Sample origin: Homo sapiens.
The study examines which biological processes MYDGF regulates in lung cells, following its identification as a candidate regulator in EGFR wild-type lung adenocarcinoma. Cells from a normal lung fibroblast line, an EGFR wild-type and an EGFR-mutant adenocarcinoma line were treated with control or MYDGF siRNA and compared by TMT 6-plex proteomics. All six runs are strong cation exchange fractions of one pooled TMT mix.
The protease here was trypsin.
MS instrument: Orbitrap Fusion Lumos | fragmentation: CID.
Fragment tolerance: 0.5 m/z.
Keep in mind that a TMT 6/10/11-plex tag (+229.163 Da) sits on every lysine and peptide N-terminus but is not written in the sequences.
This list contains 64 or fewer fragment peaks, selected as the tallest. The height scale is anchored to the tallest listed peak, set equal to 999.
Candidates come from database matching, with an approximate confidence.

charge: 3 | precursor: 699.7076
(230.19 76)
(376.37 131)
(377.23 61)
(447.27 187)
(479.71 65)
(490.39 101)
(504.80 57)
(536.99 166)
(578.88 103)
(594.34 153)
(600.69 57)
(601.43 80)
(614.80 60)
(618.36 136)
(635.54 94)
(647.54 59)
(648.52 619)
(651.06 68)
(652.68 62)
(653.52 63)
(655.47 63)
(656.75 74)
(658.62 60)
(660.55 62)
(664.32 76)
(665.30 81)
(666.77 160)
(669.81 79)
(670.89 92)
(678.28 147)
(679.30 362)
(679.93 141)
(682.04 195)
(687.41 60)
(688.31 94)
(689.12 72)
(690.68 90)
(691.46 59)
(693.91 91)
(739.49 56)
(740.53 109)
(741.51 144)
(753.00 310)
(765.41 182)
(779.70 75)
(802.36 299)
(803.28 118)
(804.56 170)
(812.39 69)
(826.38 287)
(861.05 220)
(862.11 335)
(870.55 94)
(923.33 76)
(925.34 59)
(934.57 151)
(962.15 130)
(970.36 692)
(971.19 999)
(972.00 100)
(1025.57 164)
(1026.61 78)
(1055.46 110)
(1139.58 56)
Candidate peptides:
  FYFDRNPYFQNK - 99%
Calculated monoisotopic mass: 2096.0885 Da; Precursor mass error: +5.9 ppm; Backbone bonds with an ion: 9 of 11; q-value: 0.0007; Taxon: Homo sapiens; Residues whose order the peaks leave open: Y2-F3, P7-Y8
Marked peaks:
376.37,y1
377.23,b1
479.71,b5(2+)
490.39,y2
536.99,b6(2+)
601.43,y3-17
618.36,y3
648.52,y8(2+)
666.77,b8(2+)
687.41,b3
693.91,parent-18(3+)
740.53,b9(2+)
765.41,y4
802.36,b4
803.28,b4+i
804.56,b10(2+)
861.05,y11(2+)
1025.57,y6
1026.61,y6+i
1055.46,b6-17
1139.58,y7